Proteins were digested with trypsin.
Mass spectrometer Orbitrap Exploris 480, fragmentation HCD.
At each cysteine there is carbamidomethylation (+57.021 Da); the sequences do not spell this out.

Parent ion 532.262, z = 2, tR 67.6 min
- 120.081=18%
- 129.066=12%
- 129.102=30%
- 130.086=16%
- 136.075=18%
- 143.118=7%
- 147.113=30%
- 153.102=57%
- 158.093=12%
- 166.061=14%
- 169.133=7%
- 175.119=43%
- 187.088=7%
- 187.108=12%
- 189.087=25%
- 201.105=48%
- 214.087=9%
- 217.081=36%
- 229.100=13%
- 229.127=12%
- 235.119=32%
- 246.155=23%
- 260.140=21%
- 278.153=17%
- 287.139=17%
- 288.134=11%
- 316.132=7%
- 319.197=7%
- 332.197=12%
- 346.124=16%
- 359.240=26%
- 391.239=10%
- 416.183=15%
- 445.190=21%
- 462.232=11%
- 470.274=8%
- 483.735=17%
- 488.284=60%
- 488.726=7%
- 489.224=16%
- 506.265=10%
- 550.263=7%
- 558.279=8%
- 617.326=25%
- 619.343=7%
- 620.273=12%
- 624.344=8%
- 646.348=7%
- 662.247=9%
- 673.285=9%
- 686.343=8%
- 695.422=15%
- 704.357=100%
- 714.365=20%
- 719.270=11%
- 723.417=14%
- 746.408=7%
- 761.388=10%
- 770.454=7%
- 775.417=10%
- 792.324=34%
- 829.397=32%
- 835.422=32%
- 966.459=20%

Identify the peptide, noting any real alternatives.
PMSEIDLMK
ID confidence: 99%

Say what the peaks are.
129.102 (y1-H2O), 130.086 (y1-NH3), 147.113 (y1), 201.105 (a2), 229.100 (b2), 278.153 (y2), 288.134 (a3), 316.132 (b3), 391.239 (y3), 445.190 (internal-SEID), 483.735 (y8²⁺), 506.265 (y4), 619.343 (y5), 673.285 (b6), 835.422 (y7), 966.459 (y8)